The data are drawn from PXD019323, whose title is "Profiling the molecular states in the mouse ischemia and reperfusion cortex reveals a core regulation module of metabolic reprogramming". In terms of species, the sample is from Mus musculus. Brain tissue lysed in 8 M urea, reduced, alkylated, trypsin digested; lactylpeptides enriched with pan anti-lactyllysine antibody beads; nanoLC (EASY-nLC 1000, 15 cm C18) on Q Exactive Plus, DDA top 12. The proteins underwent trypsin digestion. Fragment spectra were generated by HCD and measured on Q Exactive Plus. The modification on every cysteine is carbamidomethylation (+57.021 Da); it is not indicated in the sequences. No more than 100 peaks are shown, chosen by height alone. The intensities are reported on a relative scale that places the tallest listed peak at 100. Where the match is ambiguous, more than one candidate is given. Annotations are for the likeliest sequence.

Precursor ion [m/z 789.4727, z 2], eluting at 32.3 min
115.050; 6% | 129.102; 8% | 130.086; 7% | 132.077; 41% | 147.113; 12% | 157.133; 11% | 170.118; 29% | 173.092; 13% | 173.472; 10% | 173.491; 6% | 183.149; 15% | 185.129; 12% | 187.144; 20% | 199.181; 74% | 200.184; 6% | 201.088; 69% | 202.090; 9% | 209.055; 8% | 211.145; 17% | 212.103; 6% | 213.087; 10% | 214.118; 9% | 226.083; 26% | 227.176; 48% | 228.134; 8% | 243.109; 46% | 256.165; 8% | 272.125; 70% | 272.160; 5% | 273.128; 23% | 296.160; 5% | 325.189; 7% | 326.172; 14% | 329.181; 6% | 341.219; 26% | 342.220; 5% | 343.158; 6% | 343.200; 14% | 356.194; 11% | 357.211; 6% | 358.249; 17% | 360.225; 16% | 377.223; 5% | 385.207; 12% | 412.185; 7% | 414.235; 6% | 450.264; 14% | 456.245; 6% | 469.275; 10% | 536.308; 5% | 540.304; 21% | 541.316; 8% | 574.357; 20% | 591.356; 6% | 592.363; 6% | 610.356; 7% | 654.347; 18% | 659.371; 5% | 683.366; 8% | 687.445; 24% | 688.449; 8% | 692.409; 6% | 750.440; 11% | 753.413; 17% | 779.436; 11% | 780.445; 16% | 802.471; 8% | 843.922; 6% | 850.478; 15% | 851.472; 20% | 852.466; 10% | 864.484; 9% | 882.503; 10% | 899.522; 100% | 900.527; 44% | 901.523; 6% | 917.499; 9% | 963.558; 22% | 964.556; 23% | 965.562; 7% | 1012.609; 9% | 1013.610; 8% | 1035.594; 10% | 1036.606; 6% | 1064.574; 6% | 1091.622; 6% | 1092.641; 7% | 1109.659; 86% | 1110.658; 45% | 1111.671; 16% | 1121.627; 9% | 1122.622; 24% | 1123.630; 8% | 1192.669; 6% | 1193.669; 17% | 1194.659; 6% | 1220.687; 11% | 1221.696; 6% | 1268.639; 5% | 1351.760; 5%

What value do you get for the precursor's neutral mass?
With 1.00728 as the proton mass, (m/z − 1.00728) × 2 = 1576.931 Da.

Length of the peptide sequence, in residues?
Residue count: 13.

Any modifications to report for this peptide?
Yes, the peptide is modified: hydroxyisobutyrylation on K10.

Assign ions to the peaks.
129.102 = y1-H2O, 130.086 = y1-NH3, 147.113 = y1, 199.181 = a2, 200.184 = a2 13C, 227.176 = b2, 326.172 = internal-LPD, 341.219 = b3, 342.220 = b3 13C, 343.200 = y3-NH3, 356.194 = internal-INQ, 360.225 = y3, 450.264 = y7^2, 469.275 = b4, 536.308 = internal-PLPDL, 540.304 = internal-PDLK(hib), 574.357 = y4, 610.356 = y10-H2O^2, 654.347 = internal-PDLK(hib)N, 687.445 = y5, 688.449 = y5 13C, 750.440 = internal-PLPDLK(hib), 753.413 = internal-PDLK(hib)NV, 802.471 = y6, 882.503 = y7-NH3, 899.522 = y7, 900.527 = y7 13C, 901.523 = y7 13C2, 1012.609 = y8, 1013.610 = y8 13C, 1092.641 = y9-NH3, 1109.659 = y9, 1110.658 = y9 13C, 1220.687 = y10-NH3, 1221.696 = y10-NH3 13C, 1351.760 = y11

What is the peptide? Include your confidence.
LINQPLPDLK(hib)NVK, 0.90

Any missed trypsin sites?
There are none.

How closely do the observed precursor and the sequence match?
Using the theoretical m/z of 789.4667, one obtains an error of +7.6 ppm.